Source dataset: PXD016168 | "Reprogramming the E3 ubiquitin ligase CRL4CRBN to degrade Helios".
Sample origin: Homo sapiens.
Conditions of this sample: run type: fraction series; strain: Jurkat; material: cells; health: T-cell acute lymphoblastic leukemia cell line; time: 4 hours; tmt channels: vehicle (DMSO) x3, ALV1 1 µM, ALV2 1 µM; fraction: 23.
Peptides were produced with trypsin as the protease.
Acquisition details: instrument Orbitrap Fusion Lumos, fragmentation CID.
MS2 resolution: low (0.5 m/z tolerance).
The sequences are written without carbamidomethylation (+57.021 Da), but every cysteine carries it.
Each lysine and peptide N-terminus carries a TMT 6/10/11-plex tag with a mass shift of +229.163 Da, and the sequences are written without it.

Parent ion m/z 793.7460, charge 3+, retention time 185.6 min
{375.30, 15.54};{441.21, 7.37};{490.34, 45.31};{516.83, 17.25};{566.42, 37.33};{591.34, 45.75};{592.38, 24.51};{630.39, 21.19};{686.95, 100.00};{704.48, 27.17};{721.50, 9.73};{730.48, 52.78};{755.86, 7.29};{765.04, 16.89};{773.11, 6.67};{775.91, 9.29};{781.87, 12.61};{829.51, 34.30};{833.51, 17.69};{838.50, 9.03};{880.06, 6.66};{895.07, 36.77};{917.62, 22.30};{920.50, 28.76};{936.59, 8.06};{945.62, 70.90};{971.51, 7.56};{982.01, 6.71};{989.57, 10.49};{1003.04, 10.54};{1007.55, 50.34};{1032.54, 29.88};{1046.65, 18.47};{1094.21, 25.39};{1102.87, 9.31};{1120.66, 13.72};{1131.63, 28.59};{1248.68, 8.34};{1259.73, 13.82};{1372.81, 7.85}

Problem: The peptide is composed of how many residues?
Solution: Peptide length = 19 residues.

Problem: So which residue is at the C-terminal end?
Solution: R, arginine.

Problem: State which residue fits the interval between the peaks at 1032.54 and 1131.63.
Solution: Observed difference: 99.09. Matching residue: valine (V). Residue mass: 99.07.

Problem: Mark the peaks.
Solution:
375.30: y3 +SLR
490.34: y4 +D
591.34: y5 +T
704.48: y6 +L
833.51: y7 +E
920.50: y8 +S
1007.55: y9 +S
1120.66: y10 +L
1248.68: y11 +Q
917.62: b6
1032.54: b7 +D
516.83: b7 2+
1131.63: b8 +V
566.42: b8 2+
1259.73: b9 +Q
630.39: b9 2+
1372.81: b10 +L
686.95: b10 2+
730.48: b11 2+ +S
838.50: b13 2+ +SE
945.62: b15 2+ +LT
1003.04: b16 2+ +D
1046.65: b17 2+ +S
989.57: y9-H2O
721.50: b11-H2O 2+
765.04: b12-H2O 2+
829.51: b13-H2O 2+
936.59: b15-H2O 2+
1094.21: b18-H2O 2+

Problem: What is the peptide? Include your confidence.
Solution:
- YQAPDIDVQLSSELTDSLR | very high, 99%

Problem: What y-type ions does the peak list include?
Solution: y3, y4, y5, y6, y7, y8, y9, y10 and y11.

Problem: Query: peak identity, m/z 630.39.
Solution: That's b9 2+ at m/z 630.39, in other words the first 9 residues (YQAPDIDVQ), charge 2+.